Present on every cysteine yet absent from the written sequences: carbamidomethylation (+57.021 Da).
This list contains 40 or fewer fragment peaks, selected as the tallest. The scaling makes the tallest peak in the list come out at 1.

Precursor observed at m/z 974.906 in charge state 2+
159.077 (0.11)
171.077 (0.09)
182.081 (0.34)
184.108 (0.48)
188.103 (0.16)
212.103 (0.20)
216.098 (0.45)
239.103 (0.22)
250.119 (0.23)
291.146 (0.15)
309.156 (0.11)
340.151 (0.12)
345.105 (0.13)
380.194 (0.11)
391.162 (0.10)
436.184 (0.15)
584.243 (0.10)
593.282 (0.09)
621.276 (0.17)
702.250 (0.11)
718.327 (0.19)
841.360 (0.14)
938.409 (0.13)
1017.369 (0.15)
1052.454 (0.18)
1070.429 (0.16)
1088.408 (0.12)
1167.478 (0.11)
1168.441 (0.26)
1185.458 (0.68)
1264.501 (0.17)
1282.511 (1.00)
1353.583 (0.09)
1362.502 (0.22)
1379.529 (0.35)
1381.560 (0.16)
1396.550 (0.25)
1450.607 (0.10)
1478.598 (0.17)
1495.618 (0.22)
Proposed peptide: NPPANSNHGYNDDVNTGY
Chance of being right: 95%
PTMs: none | Explained intensity: 41% | Backbone bonds with an ion: 9 of 17 | Organism: Caenorhabditis elegans | Measured neutral mass: 1947.797 Da
Fragment matches:
ion	m/z
a2	184.108
b13-NH3	1379.529
y1	182.081
b13	1396.550
b14	1495.618
y2	239.103
b2	212.103
b10	1052.454
int(PANSNH)	621.276
b14-NH3	1478.598
b12-NH3	1264.501
y4-H2O	436.184
b3-H2O	291.146
int(NDD)	345.105
y3	340.151
b4	380.194
b3	309.156

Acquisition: The analysed material came from Caenorhabditis elegans. The digest was prepared with chymotrypsin.